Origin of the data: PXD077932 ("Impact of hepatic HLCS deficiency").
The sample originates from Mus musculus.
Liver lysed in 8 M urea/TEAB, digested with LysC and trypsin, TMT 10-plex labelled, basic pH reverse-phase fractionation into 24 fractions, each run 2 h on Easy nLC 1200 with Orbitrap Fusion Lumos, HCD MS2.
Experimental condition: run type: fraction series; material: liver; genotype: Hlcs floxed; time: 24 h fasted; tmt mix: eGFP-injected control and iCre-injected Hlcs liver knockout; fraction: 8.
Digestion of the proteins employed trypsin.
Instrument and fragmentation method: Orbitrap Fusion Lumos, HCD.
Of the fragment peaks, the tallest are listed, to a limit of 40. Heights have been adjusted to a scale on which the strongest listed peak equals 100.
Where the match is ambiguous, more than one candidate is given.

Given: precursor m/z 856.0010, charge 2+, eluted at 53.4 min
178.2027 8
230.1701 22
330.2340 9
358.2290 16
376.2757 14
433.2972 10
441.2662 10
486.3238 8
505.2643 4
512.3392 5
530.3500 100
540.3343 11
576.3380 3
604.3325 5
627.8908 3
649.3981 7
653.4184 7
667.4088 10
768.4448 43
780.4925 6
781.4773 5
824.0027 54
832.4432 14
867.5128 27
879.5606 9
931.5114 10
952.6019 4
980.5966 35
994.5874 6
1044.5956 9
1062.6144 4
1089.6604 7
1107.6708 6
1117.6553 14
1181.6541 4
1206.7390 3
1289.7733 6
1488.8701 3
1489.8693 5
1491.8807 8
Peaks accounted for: whole tag (230.1701), a1 (330.2340), b1 (358.2290), y1 (376.2757), y2 (433.2972), b2-CH4SO (441.2662), b2 (505.2643), y3-H2O (512.3392), y3 (530.3500), b3-CH4SO (540.3343), a3 (576.3380), b3 (604.3325), y4-H2O (649.3981), b4-CH4SO (653.4184), y4 (667.4088), b5-CH4SO (768.4448), y5 (780.4925), p-CH4SO²⁺ (824.0027), b5 (832.4432), b6-CH4SO (867.5128), y6 (879.5606), b6 (931.5114), b7-CH4SO (980.5966), y7 (994.5874), b7 (1044.5956), y8-H2O (1089.6604), y8 (1107.6708), b8-CH4SO (1117.6553), b8 (1181.6541), y9 (1206.7390), y10-CH4SO (1289.7733)
Putative peptide: [TMT6plex]-QM[Oxidation]VIDVLHPGK[TMT6plex]
Confidence: 0.99
Calculated mass: 1709.9904 Da
Intensity explained: 91%
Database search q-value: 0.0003
From protein: Small ribosomal subunit protein eS24 (Rps24, P62849)
Organism: Mus musculus
Order not fixed by the main ion series: none